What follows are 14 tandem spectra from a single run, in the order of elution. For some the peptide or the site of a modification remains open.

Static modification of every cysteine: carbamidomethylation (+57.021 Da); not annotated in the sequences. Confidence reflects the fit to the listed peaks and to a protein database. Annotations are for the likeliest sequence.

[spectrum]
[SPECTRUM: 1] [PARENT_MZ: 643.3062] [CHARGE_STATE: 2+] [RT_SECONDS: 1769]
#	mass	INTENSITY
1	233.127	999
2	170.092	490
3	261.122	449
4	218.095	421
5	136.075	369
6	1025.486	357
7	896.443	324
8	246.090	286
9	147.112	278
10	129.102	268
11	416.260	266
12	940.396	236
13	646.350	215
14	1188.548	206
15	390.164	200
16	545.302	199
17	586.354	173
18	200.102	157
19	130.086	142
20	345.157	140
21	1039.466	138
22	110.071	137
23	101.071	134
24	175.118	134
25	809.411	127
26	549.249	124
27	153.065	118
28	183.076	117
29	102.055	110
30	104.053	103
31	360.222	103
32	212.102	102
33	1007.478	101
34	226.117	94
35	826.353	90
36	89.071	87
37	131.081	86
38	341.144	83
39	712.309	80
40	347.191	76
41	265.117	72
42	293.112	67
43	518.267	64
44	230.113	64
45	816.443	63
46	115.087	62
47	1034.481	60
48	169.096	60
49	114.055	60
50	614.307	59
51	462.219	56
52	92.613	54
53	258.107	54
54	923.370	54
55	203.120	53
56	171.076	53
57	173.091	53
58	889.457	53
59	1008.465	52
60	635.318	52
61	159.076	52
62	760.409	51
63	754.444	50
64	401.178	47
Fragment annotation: y1 +K 147.112; y3 +NV 360.222; y5 +GQ 545.302; y6 +T 646.350; y7 +Y 809.411; y8 +S 896.443; y9 +E 1025.486; y10 +Y 1188.548; b2 +PY 261.122; b3 +E 390.164; y1-H2O 129.102; y1-NH3 130.086; y9-H2O 1007.478; y9-NH3 1008.465; a2 233.127; internal TG-CO 131.081; internal TG 159.076; internal YT 265.117; internal YE 293.112; internal TGQN 401.178; imm Q 101.071; imm E 102.055; imm Y 136.075
Rank 1: PYESYTGQNVK
How sure: 99%
Close rivals: n/a
Protein: Vacuolar protein sorting 26 homolog B, like (VPS26B, A0A671U4B7)
Position in protein: 138-148

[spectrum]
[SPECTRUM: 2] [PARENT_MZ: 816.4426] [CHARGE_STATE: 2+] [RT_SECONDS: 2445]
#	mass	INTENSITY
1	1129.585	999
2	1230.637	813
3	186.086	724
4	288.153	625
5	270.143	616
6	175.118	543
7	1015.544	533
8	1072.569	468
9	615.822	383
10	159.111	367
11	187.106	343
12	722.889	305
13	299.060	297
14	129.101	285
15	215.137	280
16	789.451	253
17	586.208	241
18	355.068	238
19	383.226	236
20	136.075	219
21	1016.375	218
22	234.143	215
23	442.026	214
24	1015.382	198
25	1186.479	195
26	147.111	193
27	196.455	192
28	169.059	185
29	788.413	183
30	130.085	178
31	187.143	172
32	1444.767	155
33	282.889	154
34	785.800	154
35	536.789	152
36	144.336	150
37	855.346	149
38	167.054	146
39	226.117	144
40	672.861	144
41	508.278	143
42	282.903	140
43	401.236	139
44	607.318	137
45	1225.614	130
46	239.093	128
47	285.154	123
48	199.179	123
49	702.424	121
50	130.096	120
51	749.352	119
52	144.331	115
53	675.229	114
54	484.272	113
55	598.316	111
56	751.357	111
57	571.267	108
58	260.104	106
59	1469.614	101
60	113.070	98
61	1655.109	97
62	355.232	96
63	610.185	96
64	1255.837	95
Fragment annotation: y1 +R 175.118; y6 702.424; y7 +S 789.451; y9 +PE 1015.544; y9 2+ 508.278; y10 +G 1072.569; y10 2+ 536.789; y11 +G 1129.585; y12 +T 1230.637; y12 2+ 615.822; y14 +TL 1444.767; y14 2+ 722.889; b2 +SV 187.106; b3 +T 288.153; b4 +L 401.236; y12-NH3 2+ 607.318; b3-H2O 270.143; b4-H2O 383.226; b5-H2O 484.272; b7-H2O 598.316; a2 159.111; internal TL-CO 187.143; internal TL 215.137
Rank 1: SVTLTGGPESIQSAKR as its M+1 isotope
How sure: 99%
Close rivals: n/a
Protein: Far upstream element (FUSE) binding protein 1 (FUBP1, A0A671VBB2)
Position in protein: 162-177

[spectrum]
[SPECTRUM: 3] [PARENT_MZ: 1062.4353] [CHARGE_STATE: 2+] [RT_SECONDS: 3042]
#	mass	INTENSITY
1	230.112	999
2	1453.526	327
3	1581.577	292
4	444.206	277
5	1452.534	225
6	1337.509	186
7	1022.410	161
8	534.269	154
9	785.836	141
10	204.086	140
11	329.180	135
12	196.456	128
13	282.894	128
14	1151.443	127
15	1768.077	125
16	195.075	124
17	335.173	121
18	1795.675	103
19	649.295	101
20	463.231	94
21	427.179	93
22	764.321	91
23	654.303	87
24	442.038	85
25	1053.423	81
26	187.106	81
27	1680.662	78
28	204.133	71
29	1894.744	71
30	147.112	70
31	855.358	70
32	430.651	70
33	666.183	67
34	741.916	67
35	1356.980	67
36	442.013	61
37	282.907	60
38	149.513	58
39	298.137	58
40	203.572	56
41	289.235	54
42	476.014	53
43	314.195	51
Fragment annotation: y1 +K 147.112; y2 +G 204.133; y3 +M 335.173; y4 +Q 463.231; y5 +A 534.269; y6 +D 649.295; y7 +D 764.321; y9 +EE 1022.410; y10 +E 1151.443; y12 +GE 1337.509; y13 +N(+0.98) 1452.534; y14 +E 1581.577; y16 +DV 1795.675; y17 +V 1894.744; b2 +TQ 230.112; b3 +V 329.180; b4 +D 444.206; y2-NH3 187.106; b4-NH3 427.179; b6-H2O 654.303; prec-H2O 2+ 1053.423; y13 isotope 1453.526
Rank 1: TQVDVEN(+0.98)GEEEEDDAQMGK
How sure: 99%
Close rivals: n/a
Protein: Lamin B2 (LMNB2, A0A671Y0Q6)
Position in protein: 547-565

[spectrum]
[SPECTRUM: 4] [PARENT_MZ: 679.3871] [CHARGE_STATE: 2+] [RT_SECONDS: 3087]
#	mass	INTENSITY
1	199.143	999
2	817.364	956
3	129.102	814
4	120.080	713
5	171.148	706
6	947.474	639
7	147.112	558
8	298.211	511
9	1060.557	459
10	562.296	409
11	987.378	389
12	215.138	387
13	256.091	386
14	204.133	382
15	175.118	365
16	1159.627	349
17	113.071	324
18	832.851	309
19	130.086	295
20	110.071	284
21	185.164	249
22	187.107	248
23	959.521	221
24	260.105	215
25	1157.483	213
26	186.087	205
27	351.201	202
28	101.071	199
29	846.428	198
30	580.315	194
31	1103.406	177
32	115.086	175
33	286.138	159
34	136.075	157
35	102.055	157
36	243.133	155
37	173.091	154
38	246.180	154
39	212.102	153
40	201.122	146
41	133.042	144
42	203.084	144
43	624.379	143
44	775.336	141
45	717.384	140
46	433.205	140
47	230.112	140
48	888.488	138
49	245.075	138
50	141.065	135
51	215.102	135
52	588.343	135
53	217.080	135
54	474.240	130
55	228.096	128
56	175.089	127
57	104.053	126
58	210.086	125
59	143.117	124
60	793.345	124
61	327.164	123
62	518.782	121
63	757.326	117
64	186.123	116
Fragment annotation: y1 +K 147.112; y2 +G 204.133; y5 +LRN(+0.98) 588.343; y6 +E 717.384; y7 +E 846.428; y8 +T 947.474; y8 2+ 474.240; y9 +I 1060.557; y10 +V 1159.627; y10 2+ 580.315; b2 +VV 199.143; b3 +V 298.211; y1-H2O 129.102; y1-NH3 130.086; y2-H2O 186.123; y2-NH3 187.107; a2 171.148; imm E 102.055
Rank 1: VVVITEELRN(+0.98)GK
How sure: 99%
Close rivals: n/a
Protein: Keratin 15 (krt94, A0A671TYG0)
Position in protein: 437-448

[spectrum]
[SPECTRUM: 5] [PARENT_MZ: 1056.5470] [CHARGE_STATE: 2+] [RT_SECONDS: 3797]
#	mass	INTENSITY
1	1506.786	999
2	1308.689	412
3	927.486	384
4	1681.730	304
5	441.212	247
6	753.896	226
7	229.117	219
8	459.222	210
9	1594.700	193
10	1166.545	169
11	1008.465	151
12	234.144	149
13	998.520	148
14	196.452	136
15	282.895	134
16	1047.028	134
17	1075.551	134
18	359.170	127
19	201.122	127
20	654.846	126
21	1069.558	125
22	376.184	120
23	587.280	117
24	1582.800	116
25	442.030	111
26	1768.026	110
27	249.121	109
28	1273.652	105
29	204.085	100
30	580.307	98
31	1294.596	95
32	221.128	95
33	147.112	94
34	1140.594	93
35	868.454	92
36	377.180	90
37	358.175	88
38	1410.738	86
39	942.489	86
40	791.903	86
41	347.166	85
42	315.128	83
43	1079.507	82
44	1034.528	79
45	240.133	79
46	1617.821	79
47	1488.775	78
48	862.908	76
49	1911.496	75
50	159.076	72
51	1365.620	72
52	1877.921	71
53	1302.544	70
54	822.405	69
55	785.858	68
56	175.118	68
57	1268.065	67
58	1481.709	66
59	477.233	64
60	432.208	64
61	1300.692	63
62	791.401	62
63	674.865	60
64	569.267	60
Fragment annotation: y1 +K 147.112; y2 +S 234.144; y8 927.486; y9 +A 998.520; y10 +A 1069.558; y11 +A 1140.594; y13 +PA 1308.689; y13 2+ 654.846; y15 +PT 1506.786; y15 2+ 753.896; y17 2+ +TQ 868.454; b2 +EV 229.117; b3 +F 376.184; b4 +T 477.233; b18 1877.921; y15-H2O 1488.775; y16-NH3 1617.821; b3-H2O 358.175; b4-H2O 459.222; b5-H2O 587.280; a2 201.122; prec-H2O 2+ 1047.028; internal FT-CO 221.128; internal PAA 240.133; internal FT 249.121; internal FTQ-H2O 359.170; internal FTQ 377.180
Rank 1: EVFTQPTPAAAAPPRDLDSK as its M+1 isotope
How sure: 99%
Close rivals: n/a
Protein: mitogen-activated protein kinase kinase (MAP2K6, A0A671YP87)
Position in protein: 19-38

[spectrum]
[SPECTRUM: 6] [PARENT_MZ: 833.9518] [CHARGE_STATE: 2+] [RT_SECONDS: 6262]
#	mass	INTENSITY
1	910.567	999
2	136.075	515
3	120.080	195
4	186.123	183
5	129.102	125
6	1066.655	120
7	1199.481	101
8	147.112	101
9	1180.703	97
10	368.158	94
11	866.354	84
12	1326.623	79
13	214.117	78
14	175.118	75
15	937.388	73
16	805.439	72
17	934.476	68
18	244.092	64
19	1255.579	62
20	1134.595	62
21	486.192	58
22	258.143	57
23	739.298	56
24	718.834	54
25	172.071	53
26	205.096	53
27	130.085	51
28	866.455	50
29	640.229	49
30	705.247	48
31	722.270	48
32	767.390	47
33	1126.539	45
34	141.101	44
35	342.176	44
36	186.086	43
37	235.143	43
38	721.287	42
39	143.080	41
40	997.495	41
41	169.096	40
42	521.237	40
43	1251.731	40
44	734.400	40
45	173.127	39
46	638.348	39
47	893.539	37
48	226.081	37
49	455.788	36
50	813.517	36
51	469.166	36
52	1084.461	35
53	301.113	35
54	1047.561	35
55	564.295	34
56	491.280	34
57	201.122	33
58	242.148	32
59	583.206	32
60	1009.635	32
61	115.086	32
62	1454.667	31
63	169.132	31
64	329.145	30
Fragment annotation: y1 +R 175.118; y7 813.517; y8 +P 910.567; y8 2+ 455.788; y9 +V 1009.635; y10 +G 1066.655; y11 +N 1180.703; y12 +A 1251.731; b2 +GN 172.071; b3 +E 301.113; b5 +NA 486.192; y8-NH3 893.539; b5-NH3 469.166; b6-NH3 583.206; b7-NH3 640.229; b8-NH3 739.298; internal ANGV 342.176
Rank 1: GNENANGVPPITLLTR as its M+1 isotope
How sure: 99%
Close rivals: n/a
Protein: FACT complex subunit (SUPT16H, A0A671XDS0)
Position in protein: 93-108

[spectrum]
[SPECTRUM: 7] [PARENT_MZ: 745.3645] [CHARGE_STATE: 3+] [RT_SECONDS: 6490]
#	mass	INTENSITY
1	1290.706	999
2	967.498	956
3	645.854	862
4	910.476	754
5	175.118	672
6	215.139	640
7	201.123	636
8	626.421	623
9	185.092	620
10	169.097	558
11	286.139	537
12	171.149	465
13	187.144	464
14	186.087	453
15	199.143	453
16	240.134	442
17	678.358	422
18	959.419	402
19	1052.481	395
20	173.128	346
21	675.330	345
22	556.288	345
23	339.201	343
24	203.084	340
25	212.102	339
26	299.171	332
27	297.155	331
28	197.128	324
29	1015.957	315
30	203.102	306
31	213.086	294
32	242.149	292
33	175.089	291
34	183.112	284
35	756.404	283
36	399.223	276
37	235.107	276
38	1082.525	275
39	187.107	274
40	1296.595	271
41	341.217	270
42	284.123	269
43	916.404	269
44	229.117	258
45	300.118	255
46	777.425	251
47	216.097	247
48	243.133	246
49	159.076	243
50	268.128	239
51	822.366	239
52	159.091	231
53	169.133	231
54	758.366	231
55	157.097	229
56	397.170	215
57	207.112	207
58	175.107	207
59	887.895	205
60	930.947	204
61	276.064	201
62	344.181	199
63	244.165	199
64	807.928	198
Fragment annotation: y1 +R 175.118; y4 +YAF 556.288; y6 +SL 756.404; y8 +PN 967.498; y9 +D 1082.525; b7 678.358; b8 +V 777.425; b10 +CD 1052.481
Rank 1: VHGPSTVVCDVDPNSLYAFR as its M+1 isotope
How sure: 90%
Close rivals: n/a
Protein: Tripartite motif containing 36 (TRIM36, A0A671UKY0)
Position in protein: 626-645

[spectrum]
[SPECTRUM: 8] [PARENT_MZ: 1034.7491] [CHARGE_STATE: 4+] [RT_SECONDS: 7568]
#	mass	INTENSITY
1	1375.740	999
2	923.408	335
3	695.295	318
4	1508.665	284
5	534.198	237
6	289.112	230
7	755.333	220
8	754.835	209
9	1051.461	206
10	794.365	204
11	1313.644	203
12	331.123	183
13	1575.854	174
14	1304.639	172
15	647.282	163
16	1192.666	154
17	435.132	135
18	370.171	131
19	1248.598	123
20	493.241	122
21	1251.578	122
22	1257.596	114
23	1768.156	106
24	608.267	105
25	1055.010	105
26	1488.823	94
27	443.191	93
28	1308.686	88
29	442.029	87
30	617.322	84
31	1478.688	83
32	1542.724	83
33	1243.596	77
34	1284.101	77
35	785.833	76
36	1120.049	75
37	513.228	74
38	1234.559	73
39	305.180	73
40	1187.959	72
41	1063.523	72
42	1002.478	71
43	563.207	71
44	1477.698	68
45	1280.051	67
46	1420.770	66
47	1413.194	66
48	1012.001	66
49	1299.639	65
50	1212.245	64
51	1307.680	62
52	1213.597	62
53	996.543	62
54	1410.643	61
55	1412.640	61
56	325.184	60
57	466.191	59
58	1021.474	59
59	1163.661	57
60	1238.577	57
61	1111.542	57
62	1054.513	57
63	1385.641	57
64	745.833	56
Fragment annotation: y3 +GTK 305.180; y5 +GM 493.241; y6 +D 608.267; y7 +S 695.295; y8 +V 794.365; y9 +E 923.408; y10 +Q 1051.461; y12 +SL 1251.578; y14 +PC 1508.665; y14 2+ 754.835; b3 +SNS 289.112; b26 2+ 1313.644; y12-NH3 1234.559; y14-H2O 2+ 745.833; b4-H2O 370.171; b26-H2O 2+ 1304.639; internal GGPL 325.184; y14 2+ isotope 755.333
Rank 1: SNSVGGPLQSLDYSQRPGHGVSTTSLPCSLQEVSDGMGTK as its M+2 isotope
How sure: 85%
Close rivals: n/a
Protein: DENN domain containing 4C (DENND4C, A0A671YX40)
Position in protein: 1651-1690

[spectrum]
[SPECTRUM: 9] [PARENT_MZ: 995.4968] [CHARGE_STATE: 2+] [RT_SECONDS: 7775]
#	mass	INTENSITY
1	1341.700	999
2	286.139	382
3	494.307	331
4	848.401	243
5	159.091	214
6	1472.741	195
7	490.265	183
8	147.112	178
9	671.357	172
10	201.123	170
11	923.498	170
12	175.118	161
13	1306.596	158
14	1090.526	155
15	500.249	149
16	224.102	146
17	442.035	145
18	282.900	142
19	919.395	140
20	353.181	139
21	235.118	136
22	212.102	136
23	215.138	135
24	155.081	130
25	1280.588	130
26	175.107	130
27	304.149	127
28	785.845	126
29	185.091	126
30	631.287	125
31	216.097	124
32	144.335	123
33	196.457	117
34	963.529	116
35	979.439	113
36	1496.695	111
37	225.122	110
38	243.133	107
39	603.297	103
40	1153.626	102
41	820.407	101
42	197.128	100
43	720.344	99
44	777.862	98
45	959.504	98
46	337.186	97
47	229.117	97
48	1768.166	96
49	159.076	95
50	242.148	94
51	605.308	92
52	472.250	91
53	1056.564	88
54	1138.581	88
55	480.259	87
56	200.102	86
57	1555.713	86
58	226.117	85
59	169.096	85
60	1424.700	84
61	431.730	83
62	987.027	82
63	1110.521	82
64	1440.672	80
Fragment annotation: y1 +K 147.112; y5 605.308; y6 +D 720.344; y9 +LQE 1090.526; y11 +SE 1306.596; b2 +EL 243.133; b2-H2O 225.122; b3-H2O 353.181; a2 215.138
Rank 1: ELQAQLSELQEDLESEK as its M+1 isotope
How sure: 80%
Close rivals: n/a

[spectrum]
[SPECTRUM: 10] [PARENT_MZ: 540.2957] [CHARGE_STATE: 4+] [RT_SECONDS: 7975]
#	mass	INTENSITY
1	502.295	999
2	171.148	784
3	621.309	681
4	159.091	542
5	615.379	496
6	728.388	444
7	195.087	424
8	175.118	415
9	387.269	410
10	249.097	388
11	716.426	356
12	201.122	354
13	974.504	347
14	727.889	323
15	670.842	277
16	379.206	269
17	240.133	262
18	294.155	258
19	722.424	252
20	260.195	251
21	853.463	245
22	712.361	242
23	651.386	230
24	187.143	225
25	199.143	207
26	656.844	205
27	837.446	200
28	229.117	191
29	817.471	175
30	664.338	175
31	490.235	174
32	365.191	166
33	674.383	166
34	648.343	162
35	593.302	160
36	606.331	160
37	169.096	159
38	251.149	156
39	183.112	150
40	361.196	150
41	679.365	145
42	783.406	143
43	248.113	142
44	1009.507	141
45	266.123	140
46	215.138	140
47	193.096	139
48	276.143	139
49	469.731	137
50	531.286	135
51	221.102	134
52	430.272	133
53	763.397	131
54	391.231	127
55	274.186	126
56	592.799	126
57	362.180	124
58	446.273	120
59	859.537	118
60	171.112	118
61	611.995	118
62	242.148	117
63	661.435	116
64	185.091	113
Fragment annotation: y1 +R 175.118; y2 +V 274.186; y3 +I 387.269; y4 +D 502.295; y5 +L 615.379; y6 +T 716.426; y7 +T 817.471; b2 +HG 195.087; b3 +V 294.155; b8 2+ 469.731; b10 2+ +VF 592.799; b11 2+ +G 621.309; b12 2+ +V 670.842; b3-H2O 276.143; b13-H2O 2+ 712.361; b10 2+ isotope 593.302
Rank 1: HGVYNPNRVFGVTTLDIVR as its M+1 isotope
How sure: 99%
Close rivals: n/a
Protein: Malate dehydrogenase (MDH2, A0A671X6Z0)
Position in protein: 157-175

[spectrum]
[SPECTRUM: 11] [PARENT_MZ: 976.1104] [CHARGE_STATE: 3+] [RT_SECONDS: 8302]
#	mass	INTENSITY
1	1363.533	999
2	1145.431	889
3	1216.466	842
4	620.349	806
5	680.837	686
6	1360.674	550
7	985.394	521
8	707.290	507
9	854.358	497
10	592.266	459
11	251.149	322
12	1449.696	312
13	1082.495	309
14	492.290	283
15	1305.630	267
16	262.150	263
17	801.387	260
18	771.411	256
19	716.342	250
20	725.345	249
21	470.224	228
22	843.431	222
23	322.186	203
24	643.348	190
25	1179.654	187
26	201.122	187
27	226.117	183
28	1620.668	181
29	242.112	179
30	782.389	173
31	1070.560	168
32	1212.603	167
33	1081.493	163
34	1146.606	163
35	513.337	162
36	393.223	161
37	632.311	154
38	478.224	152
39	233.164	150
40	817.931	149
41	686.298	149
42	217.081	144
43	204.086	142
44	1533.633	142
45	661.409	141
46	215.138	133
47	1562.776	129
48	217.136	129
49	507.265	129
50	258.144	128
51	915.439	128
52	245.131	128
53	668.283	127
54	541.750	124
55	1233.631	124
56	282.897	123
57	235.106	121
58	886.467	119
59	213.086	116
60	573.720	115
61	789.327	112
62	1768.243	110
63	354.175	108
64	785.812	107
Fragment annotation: y2 +SR 262.150; y4 +SE 478.224; y5 +N 592.266; y6 +D 707.290; y7 +F 854.358; y8 +M 985.394; y9 +C 1145.431; y10 +A 1216.466; y11 +F 1363.533; y13 +GI 1533.633; y14 +S 1620.668; b2 +IH 251.149; b3 +A 322.186; b4 +A 393.223; b5 +V 492.290; b6 +Q 620.349; b13 1305.630; b15 +SG 1449.696; b15 2+ 725.345; b16 +I 1562.776; b15-H2O 2+ 716.342; internal SL 201.122; internal SE 217.081; internal QP 226.117; internal PGS 242.112; internal GSL 258.144; internal PGSLD 470.224
Rank 1: IHAAVQPGSLDSESGIFACMFDNSESR as its M+1 isotope
How sure: 99%
Close rivals: n/a
Protein: Pleiotropic regulator 1 (PLRG1, A0A671XIP9)
Position in protein: 446-472

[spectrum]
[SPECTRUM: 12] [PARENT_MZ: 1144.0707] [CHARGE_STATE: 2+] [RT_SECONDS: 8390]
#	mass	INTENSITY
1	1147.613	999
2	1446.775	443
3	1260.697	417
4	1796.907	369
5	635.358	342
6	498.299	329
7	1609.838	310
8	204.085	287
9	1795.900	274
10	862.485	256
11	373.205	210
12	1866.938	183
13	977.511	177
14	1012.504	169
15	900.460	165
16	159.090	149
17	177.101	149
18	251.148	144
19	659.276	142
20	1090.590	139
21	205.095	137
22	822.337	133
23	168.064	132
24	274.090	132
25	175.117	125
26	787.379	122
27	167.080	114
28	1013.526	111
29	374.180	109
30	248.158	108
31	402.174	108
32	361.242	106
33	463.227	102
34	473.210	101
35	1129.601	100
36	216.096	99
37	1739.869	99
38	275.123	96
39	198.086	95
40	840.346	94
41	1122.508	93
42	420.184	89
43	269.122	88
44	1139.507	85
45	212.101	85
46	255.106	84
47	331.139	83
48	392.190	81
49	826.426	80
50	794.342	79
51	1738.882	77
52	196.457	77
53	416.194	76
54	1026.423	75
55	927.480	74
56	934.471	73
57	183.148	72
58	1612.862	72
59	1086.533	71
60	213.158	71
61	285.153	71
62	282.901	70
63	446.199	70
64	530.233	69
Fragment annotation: y2 +TK 248.158; y3 +L 361.242; y4 +H 498.299; y5 +H 635.358; y7 +NI 862.485; y8 +D 977.511; y9 +L 1090.590; y10 +G 1147.613; y11 +L 1260.697; y12 +W 1446.775; y13 +Y 1609.838; y14 +E 1738.882; y15 +G 1795.900; y16 +A 1866.938; b2 +GF 205.095; b5 +GSA 420.184; b9 840.346; b10 +W 1026.423; b11 +L 1139.507; y10-H2O 1129.601; b4-H2O 331.139; b5-H2O 402.174; b6-H2O 473.210; b7-H2O 530.233; b8-H2O 659.276; b9-H2O 822.337; a2 177.101; a5 392.190; internal GSA-H2O 198.086; internal GSA 216.096; internal IH 251.148; internal HH 275.123; internal YWL 463.227; imm W 159.090; y15 isotope 1796.907
Rank 1: GFGSAAGEYWLGLDNIHHLTK as its M+1 isotope
How sure: 99%
Close rivals: n/a

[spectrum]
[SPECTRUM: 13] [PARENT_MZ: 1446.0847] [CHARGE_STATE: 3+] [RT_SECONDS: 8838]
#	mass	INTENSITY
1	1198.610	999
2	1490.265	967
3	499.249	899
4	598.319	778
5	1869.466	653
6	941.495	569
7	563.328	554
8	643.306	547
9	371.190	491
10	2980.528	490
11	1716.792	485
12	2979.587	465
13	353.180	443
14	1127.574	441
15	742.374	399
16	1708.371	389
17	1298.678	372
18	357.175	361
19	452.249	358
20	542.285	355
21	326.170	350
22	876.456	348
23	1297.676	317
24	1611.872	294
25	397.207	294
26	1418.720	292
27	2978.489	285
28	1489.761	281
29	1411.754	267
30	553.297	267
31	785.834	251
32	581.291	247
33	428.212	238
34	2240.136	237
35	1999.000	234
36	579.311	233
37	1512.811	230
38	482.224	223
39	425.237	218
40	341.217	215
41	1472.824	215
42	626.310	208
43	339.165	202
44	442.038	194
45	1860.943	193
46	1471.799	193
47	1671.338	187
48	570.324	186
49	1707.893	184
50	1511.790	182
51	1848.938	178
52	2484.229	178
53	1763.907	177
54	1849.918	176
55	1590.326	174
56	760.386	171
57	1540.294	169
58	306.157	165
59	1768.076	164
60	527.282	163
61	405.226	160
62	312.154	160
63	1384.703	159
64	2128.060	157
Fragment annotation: y2 +MR 306.157; y3 +V 405.226; y4 +H 542.285; y8 941.495; y9 +W 1127.574; y10 +A 1198.610; y11 +V 1297.676; y13 +TL 1511.790; y18 1999.000; y20 +LQ 2240.136; y25 2+ 1384.703; y27 2+ +PL 1489.761; y30 2+ +YTV 1671.338; y34 2+ 1869.466; b4 371.190; b5 +Q 499.249; b6 +V 598.319; y15-H2O 1707.893; y34-NH3 2+ 1860.943; b4-H2O 353.180; b5-NH3 482.224; b6-NH3 581.291; a6 570.324; internal PVE 326.170; internal VEQ-H2O 339.165; internal VEQ 357.175; internal PVEA 397.207; internal VPVE 425.237; internal AVEQ 428.212; internal PLSQAE 626.310; y11 isotope 1298.678; y27 2+ isotope 1490.265
Rank 1: AAVEQVPVEAYTVPLSQAEILQEGSDVTLVAWGTQIHVMR as its M+1 isotope
How sure: 90%
Close rivals: n/a
Protein: 2-oxoisovalerate dehydrogenase subunit beta, mitochondrial (BCKDHB, A0A671WER6)
Position in protein: 246-285

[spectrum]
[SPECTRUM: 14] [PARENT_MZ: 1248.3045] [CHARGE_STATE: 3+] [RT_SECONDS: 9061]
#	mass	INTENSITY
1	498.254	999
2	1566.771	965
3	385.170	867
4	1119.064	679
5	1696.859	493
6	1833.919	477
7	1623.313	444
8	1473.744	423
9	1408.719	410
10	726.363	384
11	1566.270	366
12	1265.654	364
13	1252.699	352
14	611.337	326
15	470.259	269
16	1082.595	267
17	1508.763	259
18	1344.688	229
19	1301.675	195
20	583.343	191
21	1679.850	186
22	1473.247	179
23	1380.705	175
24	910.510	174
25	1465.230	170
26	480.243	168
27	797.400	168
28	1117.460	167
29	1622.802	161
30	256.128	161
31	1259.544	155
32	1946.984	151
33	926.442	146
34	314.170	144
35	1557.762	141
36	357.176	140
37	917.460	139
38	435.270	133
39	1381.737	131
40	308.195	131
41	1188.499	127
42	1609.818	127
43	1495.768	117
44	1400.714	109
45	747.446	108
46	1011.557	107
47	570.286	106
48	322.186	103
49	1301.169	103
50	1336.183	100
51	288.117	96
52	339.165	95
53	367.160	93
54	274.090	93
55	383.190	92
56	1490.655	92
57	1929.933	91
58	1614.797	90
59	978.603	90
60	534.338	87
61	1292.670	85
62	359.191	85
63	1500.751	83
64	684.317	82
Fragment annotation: y2 +FR 322.186; y3 +L 435.270; y4 +V 534.338; y7 +AAA 747.446; y8 +Y 910.510; y9 +T 1011.557; y10 +A 1082.595; y12 +GI 1252.699; y13 +E 1381.737; y15 +NN 1609.818; y16 +S 1696.859; y17 +H 1833.919; y17 2+ 917.460; y18 +L 1946.984; y23 2+ 1265.654; y24 2+ +A 1301.169; y25 2+ +S 1344.688; y27 2+ +GA 1408.719; y28 2+ +E 1473.247; y29 2+ +A 1508.763; y30 2+ +D 1566.270; y31 2+ +I 1622.802; b3 +PSA 256.128; b4 +E 385.170; b5 +L 498.254; b6 +I 611.337; b7 +D 726.363; b8 +A 797.400; b9 +E 926.442; y24-NH3 2+ 1292.670; y25-NH3 2+ 1336.183; y30-NH3 2+ 1557.762; b4-H2O 367.160; b5-H2O 480.243; a4 357.176; a5 470.259; a6 583.343; internal SAE 288.117; internal AEL 314.170; y24 2+ isotope 1301.675; y28 2+ isotope 1473.744; y30 2+ isotope 1566.771; y31 2+ isotope 1623.313
Rank 1: PSAELIDAEGASAPLMELLHSNNEGIATYAAAVLFR as its M+1 isotope
How sure: 90%
Close rivals: n/a

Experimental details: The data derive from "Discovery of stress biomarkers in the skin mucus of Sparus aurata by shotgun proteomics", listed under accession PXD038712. This sample is of Sparus aurata origin. Sample details: material: skin mucus; treatment: hypoxia. Proteins were digested with trypsin. Spectra were acquired on Q Exactive.